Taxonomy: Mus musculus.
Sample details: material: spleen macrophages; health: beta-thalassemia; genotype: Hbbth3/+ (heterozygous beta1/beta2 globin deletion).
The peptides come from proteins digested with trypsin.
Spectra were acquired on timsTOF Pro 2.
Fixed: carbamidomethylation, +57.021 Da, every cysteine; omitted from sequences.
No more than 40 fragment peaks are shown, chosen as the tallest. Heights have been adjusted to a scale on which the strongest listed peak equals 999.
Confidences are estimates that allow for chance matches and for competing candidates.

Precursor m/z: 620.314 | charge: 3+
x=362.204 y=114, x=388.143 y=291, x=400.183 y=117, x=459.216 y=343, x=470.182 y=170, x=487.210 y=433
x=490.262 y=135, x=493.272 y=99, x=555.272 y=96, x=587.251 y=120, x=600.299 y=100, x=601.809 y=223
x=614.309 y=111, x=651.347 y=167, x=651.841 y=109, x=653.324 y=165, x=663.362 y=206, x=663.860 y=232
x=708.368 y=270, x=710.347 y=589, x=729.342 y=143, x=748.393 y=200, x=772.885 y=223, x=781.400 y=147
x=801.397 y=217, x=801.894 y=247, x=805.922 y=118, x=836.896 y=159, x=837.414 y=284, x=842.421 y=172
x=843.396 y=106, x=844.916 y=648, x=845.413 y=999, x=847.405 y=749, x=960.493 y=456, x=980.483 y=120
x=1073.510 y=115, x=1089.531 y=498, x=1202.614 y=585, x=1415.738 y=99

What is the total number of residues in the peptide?
A total of 17 residues.

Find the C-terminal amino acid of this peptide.
Lysine (K)

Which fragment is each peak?
845.413 = y15++ M+1; 847.405 = y7; 844.916 = y15++; 710.347 = y6; 1202.614 = y10; 1089.531 = y9; 960.493 = y8; 388.143 = int. SGEN; 708.368 = y12++; 801.894 = y14++ M+1; 601.809 = y10++; 772.885 = y13++; 801.397 = y14++; 651.347 = y11++; 653.324 = y5; 490.262 = y4; 400.183 = int. GENV; 362.204 = y3; 614.309 = precursor-H2O+++; 1415.738 = y12

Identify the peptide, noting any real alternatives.
GISGENVLELHGYQTNK
Match probability: 0.99
Also possible: n/a

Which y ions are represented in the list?
y3, y4, y5, y6, y7, y8, y9, y10, y11, y12, y13, y14 and y15.

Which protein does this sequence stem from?
Cystatin domain containing 4 (Cstdc4, B2RV77), residues 72 to 88.

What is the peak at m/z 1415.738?
At m/z 1415.738 the ion is y12, which denotes the last 12 residues (NVLELHGYQTNK), charge 1+.